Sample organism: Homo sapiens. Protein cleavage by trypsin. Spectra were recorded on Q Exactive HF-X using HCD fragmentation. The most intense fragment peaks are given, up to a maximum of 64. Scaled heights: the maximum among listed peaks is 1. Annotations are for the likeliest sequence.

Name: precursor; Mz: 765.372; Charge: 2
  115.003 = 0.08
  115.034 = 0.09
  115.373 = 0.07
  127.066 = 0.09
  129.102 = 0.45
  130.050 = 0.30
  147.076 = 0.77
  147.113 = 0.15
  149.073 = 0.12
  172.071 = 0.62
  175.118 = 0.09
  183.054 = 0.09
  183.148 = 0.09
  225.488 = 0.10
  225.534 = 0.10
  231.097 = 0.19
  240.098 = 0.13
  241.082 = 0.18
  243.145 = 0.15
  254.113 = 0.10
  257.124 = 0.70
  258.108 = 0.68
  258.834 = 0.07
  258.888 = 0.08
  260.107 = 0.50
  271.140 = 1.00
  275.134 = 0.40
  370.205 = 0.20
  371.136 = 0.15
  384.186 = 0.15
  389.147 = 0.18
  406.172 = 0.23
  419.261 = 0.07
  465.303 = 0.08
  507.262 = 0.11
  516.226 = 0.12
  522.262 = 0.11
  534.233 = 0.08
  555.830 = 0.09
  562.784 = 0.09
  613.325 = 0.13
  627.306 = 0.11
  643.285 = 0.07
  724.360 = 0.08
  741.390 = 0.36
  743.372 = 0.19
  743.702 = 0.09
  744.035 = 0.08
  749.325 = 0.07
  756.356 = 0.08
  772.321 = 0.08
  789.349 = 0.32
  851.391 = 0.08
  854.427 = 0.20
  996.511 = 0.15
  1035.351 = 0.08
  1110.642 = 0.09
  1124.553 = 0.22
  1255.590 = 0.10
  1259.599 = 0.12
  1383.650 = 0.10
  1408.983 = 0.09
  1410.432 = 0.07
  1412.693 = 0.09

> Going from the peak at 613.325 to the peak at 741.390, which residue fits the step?
gap=128.065; residue=glutamine (Q); residue mass=128.059

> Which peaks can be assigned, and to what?
- 130.050: y_1-NH3
- 147.076: y_1
- 172.071: b_2
- 243.145: a_3
- 254.113: b_3-NH3
- 257.124: y_2-H2O
- 258.108: y_2-NH3
- 260.107: internal-QM
- 271.140: b_3
- 275.134: y_2
- 370.205: b_4
- 384.186: internal-QPSA
- 389.147: y_3-NH3
- 406.172: y_3
- 534.233: y_4
- 562.784: b_11++
- 613.325: b_6
- 643.285: internal-PSAQMQ
- 724.360: b_7-NH3
- 741.390: b_7
- 756.356: parent-H2O++
- 772.321: y_7-NH3
- 789.349: y_7
- 996.511: b_10
- 1124.553: b_11
- 1255.590: b_12
- 1259.599: y_11
- 1383.650: b_13

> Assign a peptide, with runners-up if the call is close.
NGVVKDQPSAQMQQ
Conf.: 0.99

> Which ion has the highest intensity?
mz=271.140; ion=b_3; description=the first 3 residues (NGV), charge 1+

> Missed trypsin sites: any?
The peptide has 1, after K5.

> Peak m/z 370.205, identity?
For m/z 370.205, the assignment is b_4: the first 4 residues (NGVV), charge 1+.

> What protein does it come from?
Isoform Alpha-1 of Mitogen-activated protein kinase 9 (MAPK9, P45984-2), residues 369 to 382 (shared; other genes: 1).